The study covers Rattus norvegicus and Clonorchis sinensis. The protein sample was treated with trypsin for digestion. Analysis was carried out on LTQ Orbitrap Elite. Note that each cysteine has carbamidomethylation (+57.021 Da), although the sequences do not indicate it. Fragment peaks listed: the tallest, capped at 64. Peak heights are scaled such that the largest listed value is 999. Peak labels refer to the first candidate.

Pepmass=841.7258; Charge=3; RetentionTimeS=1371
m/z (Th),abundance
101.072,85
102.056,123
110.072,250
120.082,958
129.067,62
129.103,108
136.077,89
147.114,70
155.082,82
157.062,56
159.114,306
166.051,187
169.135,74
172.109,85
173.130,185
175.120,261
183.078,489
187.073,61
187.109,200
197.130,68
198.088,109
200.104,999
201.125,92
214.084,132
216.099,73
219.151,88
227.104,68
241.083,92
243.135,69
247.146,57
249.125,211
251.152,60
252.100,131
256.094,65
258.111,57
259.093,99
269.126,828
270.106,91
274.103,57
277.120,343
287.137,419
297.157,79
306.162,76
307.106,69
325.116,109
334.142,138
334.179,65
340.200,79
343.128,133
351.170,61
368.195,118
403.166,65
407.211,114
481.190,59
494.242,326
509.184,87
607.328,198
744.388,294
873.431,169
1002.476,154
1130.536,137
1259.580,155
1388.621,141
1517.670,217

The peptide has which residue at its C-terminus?
It is arginine (R).

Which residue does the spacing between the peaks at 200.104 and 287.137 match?
The residue mass of serine (S) is 87.032, which matches the gap of 87.033.

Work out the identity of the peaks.
175.120 -> y1 +R, 306.162 -> y2 +M, 407.211 -> y3 +T, 494.242 -> y4 +S, 607.328 -> y5 +L, 744.388 -> y6 +H, 873.431 -> y7 +E, 1002.476 -> y8 +E, 1130.536 -> y9 +Q, 1259.580 -> y10 +E, 1388.621 -> y11 +E, 1517.670 -> y12 +E, 200.104 -> b2 +AQ, 287.137 -> b3 +S, 183.078 -> b2-NH3, 269.126 -> b3-H2O, 368.195 -> b4-H2O, 172.109 -> a2, 159.114 -> internal SV-CO, 173.130 -> internal SI-CO, 187.073 -> internal EG, 187.109 -> internal SV, 198.088 -> internal QS-H2O, 201.125 -> internal SI, 216.099 -> internal QS, 219.151 -> internal VF-CO, 241.083 -> internal EE-H2O, 243.135 -> internal IE, 247.146 -> internal VF, 249.125 -> internal FE-CO, 251.152 -> internal HL, 256.094 -> internal EGS-H2O, 258.111 -> internal EQ, 259.093 -> internal EE, 274.103 -> internal EGS, 277.120 -> internal FE, 334.142 -> internal FEG, 334.179 -> internal SVF, 101.072 -> Imm-Q, 102.056 -> Imm-E, 110.072 -> Imm-H, 120.082 -> Imm-F

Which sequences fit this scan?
{"AQSVFEGSSIEEEQEEHLSTMR": 0.99}

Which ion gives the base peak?
You are looking at b2 at m/z 200.104, which corresponds to the first 2 residues (AQ), charge 1+.

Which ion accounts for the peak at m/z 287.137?
m/z 287.137 is identified as b3, representing the first 3 residues (AQS), charge 1+.

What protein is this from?
fatty acid amide hydrolase (CLF_110065, G7YK68, Clonorchis sinensis), residues 129 to 150; the same sequence is also encoded elsewhere (other genes: 3).

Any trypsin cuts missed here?
None present.